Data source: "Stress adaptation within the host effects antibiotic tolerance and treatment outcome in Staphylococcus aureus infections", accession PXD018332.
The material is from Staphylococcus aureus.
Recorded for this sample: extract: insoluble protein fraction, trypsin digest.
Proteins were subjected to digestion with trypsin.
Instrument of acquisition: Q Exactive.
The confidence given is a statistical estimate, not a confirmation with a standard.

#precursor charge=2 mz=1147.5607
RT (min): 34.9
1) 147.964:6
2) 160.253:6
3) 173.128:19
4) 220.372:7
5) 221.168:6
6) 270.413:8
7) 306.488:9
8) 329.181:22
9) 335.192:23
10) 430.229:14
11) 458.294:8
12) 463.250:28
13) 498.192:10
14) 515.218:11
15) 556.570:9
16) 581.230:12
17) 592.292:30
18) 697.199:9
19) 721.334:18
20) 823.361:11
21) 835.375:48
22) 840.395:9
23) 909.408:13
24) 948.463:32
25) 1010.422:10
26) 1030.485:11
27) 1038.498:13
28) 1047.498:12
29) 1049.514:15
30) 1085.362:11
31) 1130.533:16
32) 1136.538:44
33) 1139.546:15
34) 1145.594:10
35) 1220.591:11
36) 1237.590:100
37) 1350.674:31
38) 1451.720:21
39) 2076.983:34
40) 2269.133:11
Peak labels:
| m/z | ion |
|---|---|
| 335.192 | y_3 |
| 463.250 | y_4 |
| 592.292 | y_5 |
| 721.334 | y_6 |
| 835.375 | y_7 |
| 948.463 | y_8 |
| 1049.514 | y_9 |
| 1136.538 | y_10 |
| 1237.590 | y_11 |
| 1350.674 | y_12 |
| 1451.720 | y_13 |
| 1047.498 | y_19(2+) |
| 329.181 | b_3 |
| 430.229 | b_4 |
| 1038.498 | y_19-18(2+) |
| 173.128 | a_2 |
Proposed peptide: TVQTNGNQTITSTLNEEQTSK, probability 99%
Modified residues: none | Calculated mass: 2293.1034 Da | Precursor mass error: +1.5 ppm | Matched intensity: 64% | Bond coverage: 14 of 20 | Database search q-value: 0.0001 | Residues the ladder does not order: T1-V2, N5-Q8, T19-K21